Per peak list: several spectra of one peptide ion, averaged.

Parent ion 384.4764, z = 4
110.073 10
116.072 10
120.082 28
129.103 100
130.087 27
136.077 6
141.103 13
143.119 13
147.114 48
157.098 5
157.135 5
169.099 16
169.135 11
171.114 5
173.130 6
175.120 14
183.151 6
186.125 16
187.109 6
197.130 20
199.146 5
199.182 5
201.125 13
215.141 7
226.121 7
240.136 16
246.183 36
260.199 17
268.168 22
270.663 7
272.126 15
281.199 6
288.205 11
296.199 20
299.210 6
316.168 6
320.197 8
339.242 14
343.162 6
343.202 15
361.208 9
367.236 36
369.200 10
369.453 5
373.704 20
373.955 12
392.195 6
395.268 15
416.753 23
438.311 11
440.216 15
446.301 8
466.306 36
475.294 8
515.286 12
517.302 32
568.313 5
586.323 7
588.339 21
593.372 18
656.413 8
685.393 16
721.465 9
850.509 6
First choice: GKITDAVEKFSVIK (99%)
Elemental formula: C70H119N17O21
Share of listed intensity explained: 42%
Bond coverage: 10 of 13
Protein's organism: Escherichia coli
Assignments: 147.114 is y1+, 260.199 is y2+, 446.301 is y4+, 593.372 is y5+, 721.465 is y6+, 850.509 is y7+, 475.294 is y8++, 186.125 is b2+, 299.210 is b3+, 515.286 is b5+, 586.323 is b6+, 685.393 is b7+, 343.202 is b7++, 129.103 is y1-H2O+, 130.087 is y1-NH3+, 215.141 is y4-NH3++, 416.753 is y7-H2O++, 169.099 is b2-NH3+, 281.199 is b3-H2O+, 141.103 is b3-H2O++, 120.082 is imm(F)

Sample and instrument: Material from Escherichia coli was analysed. MS2 fragmentation method: HCD.